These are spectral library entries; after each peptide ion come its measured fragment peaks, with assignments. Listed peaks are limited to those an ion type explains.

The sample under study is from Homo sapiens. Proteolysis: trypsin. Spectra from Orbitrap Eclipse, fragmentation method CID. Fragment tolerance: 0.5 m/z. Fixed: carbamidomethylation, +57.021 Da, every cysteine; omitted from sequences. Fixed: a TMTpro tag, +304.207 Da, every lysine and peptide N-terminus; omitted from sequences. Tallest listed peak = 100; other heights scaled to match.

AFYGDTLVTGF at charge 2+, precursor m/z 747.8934
1171.64,100.0 b8+;
1072.57,34.8 b7+;
324.16,29.1 y3+;
1172.70,26.6 b8+ iso1;
423.18,12.2 y4+;
738.85,8.8 precursor-H2O++;
959.40,8.7 b6+;
1073.63,7.5 b7+ iso1
Probability correct: 0.99

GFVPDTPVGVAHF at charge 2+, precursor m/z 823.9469
608.35,100.0 b3+;
741.53,66.6 b12++;
1344.72,57.8 b11+;
1273.74,37.2 b10+;
921.44,33.6 b6+;
1039.50,31.5 y10+;
509.30,25.7 b2+;
726.38,21.5 y7+;
815.02,19.7 precursor-H2O++;
530.25,17.0 y5+;
609.39,15.5 b3+ iso1;
1117.58,15.3 b8+;
1345.78,14.5 b11+ iso1;
303.15,13.7 y2+;
1174.65,12.0 b9+;
1040.49,11.2 y10+ iso1;
374.18,10.8 y3+;
580.38,10.7 a3+;
1274.65,8.8 b10+ iso1;
809.45,8.0 y8-H2O+;
1118.59,7.2 b8+ iso1;
922.47,5.7 b6+ iso1;
481.32,4.9 a2+
Probability correct: 0.99